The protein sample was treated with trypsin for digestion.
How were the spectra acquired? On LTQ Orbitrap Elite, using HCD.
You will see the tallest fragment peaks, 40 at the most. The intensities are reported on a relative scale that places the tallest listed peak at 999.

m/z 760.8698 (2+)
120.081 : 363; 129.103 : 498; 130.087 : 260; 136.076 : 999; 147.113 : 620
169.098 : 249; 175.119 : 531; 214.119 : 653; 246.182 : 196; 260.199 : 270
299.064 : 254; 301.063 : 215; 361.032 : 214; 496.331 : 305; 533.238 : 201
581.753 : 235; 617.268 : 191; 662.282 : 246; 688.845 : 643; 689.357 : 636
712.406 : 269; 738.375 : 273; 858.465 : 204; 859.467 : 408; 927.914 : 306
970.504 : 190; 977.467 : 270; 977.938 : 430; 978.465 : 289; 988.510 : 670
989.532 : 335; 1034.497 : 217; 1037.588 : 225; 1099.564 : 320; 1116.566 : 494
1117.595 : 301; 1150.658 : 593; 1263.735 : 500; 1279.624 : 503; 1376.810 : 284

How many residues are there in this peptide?
12 residues.

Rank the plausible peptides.
1) (+57.02)-SPYQEFTDHLVK [good]

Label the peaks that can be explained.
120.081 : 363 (imm F); 129.103 : 498 (y1-H2O); 130.087 : 260 (y1-NH3); 136.076 : 999 (imm Y); 147.113 : 620 (y1)
169.098 : 249 (unassigned); 175.119 : 531 (unassigned); 214.119 : 653 (a2); 246.182 : 196 (y2); 260.199 : 270 (unassigned)
299.064 : 254 (unassigned); 301.063 : 215 (unassigned); 361.032 : 214 (unassigned); 496.331 : 305 (y4); 533.238 : 201 (b4)
581.753 : 235 (b9++); 617.268 : 191 (unassigned); 662.282 : 246 (b5); 688.845 : 643 (y11++); 689.357 : 636 (unassigned)
712.406 : 269 (y6); 738.375 : 273 (unassigned); 858.465 : 204 (unassigned); 859.467 : 408 (y7); 927.914 : 306 (unassigned)
970.504 : 190 (y8-H2O); 977.467 : 270 (unassigned); 977.938 : 430 (unassigned); 978.465 : 289 (unassigned); 988.510 : 670 (y8)
989.532 : 335 (unassigned); 1034.497 : 217 (unassigned); 1037.588 : 225 (unassigned); 1099.564 : 320 (unassigned); 1116.566 : 494 (y9)
1117.595 : 301 (unassigned); 1150.658 : 593 (unassigned); 1263.735 : 500 (unassigned); 1279.624 : 503 (y10); 1376.810 : 284 (unassigned)

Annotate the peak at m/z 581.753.
The ion b9++ accounts for m/z 581.753: the first 9 residues (SPYQEFTDH), charge 2+.

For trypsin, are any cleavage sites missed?
Zero missed sites.

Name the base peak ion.
Ion: imm Y. m/z: 136.076. Corresponds to the immonium ion of tyrosine.